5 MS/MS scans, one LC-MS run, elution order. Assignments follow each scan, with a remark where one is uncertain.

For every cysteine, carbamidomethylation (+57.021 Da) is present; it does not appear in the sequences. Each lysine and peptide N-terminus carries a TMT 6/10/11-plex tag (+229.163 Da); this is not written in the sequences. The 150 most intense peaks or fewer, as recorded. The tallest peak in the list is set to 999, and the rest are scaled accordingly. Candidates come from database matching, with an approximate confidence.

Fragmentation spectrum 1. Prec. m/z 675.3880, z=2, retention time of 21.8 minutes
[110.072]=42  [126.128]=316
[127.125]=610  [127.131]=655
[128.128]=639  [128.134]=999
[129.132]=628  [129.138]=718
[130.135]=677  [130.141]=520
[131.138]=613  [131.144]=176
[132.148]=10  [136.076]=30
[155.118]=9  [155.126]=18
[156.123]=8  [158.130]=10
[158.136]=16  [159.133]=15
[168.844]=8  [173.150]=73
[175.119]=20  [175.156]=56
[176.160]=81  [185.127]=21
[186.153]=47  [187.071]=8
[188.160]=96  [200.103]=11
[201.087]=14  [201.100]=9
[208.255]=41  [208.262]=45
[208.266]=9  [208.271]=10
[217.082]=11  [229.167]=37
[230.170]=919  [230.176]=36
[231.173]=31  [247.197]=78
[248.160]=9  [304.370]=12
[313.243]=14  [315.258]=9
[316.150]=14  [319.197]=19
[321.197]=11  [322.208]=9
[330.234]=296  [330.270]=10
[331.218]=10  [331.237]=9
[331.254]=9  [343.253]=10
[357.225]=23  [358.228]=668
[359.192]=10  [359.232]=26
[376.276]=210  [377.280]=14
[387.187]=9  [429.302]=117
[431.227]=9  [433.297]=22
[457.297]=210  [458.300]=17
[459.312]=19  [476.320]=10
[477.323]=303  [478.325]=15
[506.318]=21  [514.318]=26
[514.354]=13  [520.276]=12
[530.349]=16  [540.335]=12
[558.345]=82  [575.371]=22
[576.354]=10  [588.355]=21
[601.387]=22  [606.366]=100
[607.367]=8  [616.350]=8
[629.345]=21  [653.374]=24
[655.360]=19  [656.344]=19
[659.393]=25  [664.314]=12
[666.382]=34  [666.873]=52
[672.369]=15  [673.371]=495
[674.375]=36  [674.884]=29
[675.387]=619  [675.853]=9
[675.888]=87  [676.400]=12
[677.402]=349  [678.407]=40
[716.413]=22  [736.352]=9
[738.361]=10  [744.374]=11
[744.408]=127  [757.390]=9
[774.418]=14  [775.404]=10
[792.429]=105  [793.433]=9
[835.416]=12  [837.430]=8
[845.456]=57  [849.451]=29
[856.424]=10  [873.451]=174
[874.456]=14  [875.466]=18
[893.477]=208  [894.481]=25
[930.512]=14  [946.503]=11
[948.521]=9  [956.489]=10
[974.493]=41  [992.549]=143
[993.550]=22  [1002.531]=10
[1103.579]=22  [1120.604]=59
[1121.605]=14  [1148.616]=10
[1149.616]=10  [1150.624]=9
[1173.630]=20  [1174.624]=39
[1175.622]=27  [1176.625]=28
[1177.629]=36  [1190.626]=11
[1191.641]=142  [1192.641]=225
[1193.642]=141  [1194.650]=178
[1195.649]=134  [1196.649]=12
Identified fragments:
mz,ion
128.134,tag reporter
230.170,intact tag
129.138,tag reporter
130.135,tag reporter
358.228,b1
127.131,tag reporter
128.128,tag reporter
129.132,tag reporter
675.387,precursor²⁺
131.138,tag reporter
127.125,tag reporter
130.141,tag reporter
673.371,b4
677.402,y4
126.128,tag reporter
477.323,y2
330.234,a1
457.297,b2
376.276,y1
893.477,y6
131.144,tag reporter
873.451,b6
992.549,y7
744.408,b5
429.302,a2
792.429,y5
606.366,y3
675.888,precursor²⁺ isotope
558.345,b3
845.456,a6
666.873,precursor-NH3²⁺
974.493,b7
678.407,y4 isotope
674.375,b4 isotope
666.382,precursor-H2O²⁺
231.173,intact tag isotope
359.232,b1 isotope
659.393,y4-H2O
894.481,y6 isotope
993.550,y7 isotope
716.413,a5
588.355,y3-H2O
459.312,y2-H2O
655.360,b4-H2O
656.344,b4-NH3
875.466,y6-H2O
458.300,b2 isotope
530.349,a3
478.325,y2 isotope
316.150,VTD internal
201.087,AE internal
874.456,b6 isotope
377.280,y1 isotope
774.418,y5-H2O
540.335,b3-H2O
946.503,a7
217.082,TD internal
132.148,tag reporter isotope
775.404,y5-NH3
956.489,b7-H2O
856.424,b6-NH3
793.433,y5 isotope
387.187,VTDA internal
331.237,a1 isotope
187.071,DA internal
607.367,y3 isotope
Assignment: QVTDAETK
Conf.: highly likely, 90%
Modifications: only the fixed ones
Matched intensity: 83%

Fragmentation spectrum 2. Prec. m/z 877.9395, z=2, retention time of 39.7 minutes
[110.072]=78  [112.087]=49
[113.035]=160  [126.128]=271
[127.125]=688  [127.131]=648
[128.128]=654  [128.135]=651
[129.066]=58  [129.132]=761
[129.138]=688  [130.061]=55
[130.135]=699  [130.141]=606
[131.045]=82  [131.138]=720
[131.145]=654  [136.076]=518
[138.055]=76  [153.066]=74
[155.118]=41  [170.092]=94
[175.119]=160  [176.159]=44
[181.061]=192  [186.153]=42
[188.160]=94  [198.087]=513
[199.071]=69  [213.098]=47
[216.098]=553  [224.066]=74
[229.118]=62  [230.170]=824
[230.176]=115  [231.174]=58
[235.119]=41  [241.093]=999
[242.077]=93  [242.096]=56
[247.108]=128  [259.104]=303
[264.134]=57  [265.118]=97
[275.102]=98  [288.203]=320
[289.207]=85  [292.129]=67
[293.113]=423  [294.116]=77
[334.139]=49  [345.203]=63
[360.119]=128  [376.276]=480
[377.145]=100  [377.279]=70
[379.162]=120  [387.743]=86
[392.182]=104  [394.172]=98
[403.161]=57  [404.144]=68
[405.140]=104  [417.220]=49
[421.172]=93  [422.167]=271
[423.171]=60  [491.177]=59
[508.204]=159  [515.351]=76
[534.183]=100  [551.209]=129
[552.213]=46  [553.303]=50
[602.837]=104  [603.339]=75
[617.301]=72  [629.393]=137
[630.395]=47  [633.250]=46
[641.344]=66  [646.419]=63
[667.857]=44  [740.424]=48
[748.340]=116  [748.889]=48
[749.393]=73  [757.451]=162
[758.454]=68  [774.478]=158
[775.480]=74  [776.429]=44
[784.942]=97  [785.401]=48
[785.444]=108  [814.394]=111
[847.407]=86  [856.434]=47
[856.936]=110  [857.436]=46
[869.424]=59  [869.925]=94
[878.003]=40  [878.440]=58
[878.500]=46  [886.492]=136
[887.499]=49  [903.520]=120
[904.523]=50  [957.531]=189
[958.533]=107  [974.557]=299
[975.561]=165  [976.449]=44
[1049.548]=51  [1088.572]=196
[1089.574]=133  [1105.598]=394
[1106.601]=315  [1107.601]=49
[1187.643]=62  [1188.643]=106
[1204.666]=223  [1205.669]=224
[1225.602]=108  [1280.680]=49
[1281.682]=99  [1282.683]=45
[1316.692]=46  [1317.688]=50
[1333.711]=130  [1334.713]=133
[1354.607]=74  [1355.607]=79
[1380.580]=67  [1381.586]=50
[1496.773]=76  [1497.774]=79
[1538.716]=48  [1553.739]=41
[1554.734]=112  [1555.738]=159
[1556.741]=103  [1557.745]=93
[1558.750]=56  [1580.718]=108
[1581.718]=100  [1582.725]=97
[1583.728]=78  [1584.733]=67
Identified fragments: none
Assignment: none found

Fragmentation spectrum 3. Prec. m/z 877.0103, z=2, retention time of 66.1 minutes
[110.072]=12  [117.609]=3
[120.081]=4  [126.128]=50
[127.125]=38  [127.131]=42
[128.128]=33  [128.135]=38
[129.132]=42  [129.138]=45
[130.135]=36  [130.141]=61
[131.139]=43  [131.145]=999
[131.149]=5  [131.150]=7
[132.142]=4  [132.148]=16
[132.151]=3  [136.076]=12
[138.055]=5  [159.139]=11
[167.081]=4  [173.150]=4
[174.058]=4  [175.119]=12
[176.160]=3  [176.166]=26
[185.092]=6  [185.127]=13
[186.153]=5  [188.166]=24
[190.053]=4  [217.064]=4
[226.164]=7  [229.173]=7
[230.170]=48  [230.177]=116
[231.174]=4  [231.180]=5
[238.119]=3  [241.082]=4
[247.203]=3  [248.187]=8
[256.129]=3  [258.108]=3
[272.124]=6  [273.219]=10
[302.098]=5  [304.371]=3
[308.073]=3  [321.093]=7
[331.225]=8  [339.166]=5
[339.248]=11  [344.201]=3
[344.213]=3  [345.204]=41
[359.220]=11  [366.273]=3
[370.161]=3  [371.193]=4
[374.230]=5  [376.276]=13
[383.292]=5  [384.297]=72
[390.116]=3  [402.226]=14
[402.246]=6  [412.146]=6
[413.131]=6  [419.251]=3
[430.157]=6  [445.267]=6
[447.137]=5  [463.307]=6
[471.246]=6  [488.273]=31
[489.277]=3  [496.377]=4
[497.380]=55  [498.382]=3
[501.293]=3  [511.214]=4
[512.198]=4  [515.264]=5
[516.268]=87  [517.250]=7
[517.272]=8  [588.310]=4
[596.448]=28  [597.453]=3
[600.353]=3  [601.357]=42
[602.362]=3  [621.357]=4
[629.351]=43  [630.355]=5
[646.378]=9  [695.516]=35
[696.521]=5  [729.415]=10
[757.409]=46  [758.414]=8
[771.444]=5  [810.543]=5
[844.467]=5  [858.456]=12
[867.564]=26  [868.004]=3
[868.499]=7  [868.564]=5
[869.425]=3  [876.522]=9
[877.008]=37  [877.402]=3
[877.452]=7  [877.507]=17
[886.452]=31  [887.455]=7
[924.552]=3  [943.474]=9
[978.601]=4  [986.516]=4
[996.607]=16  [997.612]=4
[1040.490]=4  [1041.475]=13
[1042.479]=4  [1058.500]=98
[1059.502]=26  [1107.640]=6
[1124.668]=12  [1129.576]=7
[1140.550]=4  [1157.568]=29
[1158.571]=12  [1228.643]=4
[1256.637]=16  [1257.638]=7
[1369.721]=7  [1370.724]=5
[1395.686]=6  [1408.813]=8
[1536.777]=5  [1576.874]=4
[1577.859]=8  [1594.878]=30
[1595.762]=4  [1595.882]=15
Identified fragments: none
Assignment: unassigned

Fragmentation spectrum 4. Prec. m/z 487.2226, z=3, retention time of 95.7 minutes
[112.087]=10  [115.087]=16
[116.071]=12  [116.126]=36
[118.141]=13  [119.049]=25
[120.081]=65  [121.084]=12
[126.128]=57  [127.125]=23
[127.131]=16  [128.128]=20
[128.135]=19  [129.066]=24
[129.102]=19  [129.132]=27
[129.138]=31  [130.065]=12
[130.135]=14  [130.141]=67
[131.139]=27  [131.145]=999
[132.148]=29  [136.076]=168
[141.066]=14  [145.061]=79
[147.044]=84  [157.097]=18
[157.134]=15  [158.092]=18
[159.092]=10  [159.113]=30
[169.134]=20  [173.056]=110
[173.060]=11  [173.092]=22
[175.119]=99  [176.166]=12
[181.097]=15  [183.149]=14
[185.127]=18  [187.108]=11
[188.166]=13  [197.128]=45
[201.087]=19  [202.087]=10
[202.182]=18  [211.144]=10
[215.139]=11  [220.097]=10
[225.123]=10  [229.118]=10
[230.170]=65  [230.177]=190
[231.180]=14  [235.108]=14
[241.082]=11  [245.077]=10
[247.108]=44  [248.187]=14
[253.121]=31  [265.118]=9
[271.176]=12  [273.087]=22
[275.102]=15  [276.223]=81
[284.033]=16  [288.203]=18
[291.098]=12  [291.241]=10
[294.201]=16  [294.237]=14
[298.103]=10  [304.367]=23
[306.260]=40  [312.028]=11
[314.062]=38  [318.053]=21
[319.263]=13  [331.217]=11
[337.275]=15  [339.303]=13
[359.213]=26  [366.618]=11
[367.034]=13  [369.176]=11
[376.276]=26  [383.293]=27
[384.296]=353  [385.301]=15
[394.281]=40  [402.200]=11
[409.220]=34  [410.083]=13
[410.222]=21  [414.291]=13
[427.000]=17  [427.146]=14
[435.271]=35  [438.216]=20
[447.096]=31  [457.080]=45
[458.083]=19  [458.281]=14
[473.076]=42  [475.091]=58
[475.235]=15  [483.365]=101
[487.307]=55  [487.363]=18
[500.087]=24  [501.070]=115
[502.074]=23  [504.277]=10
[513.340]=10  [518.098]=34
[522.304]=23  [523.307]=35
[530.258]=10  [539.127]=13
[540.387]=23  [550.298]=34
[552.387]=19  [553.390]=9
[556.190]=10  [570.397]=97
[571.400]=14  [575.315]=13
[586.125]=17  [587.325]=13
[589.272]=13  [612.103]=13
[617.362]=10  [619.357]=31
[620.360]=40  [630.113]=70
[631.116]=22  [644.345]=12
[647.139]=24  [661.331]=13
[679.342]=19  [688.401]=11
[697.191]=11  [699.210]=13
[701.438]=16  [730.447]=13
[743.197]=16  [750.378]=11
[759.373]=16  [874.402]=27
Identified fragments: none
Assignment: no peptide assigned

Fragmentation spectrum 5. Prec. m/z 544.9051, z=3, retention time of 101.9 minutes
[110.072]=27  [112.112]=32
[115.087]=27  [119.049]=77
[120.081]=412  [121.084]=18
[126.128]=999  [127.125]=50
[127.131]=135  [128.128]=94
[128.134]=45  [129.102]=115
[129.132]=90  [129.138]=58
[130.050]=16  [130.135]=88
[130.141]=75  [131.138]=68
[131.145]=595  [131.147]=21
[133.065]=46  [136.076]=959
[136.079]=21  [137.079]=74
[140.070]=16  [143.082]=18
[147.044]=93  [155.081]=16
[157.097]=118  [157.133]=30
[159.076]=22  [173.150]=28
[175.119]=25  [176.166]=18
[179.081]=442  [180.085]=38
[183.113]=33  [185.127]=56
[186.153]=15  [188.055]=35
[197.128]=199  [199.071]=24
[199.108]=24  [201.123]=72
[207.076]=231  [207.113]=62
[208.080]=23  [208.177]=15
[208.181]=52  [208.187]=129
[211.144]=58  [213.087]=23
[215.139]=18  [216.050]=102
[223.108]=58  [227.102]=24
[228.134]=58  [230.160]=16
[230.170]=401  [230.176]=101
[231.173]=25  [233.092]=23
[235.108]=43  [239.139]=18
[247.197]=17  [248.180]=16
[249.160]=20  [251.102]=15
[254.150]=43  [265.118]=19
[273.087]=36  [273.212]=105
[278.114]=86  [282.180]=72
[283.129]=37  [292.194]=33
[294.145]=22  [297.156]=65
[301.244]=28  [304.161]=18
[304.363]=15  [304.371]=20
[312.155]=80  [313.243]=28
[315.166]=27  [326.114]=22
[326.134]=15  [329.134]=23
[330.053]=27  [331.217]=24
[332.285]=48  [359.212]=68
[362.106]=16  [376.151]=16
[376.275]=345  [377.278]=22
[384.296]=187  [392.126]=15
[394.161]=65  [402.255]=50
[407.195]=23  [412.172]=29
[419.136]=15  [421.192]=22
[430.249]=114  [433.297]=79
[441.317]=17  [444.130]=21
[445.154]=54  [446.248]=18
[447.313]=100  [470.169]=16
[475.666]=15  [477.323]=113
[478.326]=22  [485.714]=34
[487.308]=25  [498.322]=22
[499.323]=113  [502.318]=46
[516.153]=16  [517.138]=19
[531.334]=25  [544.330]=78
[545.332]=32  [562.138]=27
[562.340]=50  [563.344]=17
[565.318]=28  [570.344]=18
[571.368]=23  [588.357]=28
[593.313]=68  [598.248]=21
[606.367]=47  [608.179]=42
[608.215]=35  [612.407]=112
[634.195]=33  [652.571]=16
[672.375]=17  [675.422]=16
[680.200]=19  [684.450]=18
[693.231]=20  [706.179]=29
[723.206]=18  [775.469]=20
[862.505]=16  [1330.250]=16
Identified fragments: none
Assignment: unknown

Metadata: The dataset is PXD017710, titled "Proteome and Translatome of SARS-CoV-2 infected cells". The specimen is from Homo sapiens. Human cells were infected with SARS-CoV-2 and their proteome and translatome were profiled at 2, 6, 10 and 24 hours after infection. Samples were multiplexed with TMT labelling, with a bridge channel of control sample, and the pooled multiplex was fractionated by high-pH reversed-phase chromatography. Conditions of this sample: run type: fraction series; material: cells; fraction: 2. The enzyme used for digestion was trypsin. Instrument: Q Exactive HF (fragmentation by HCD).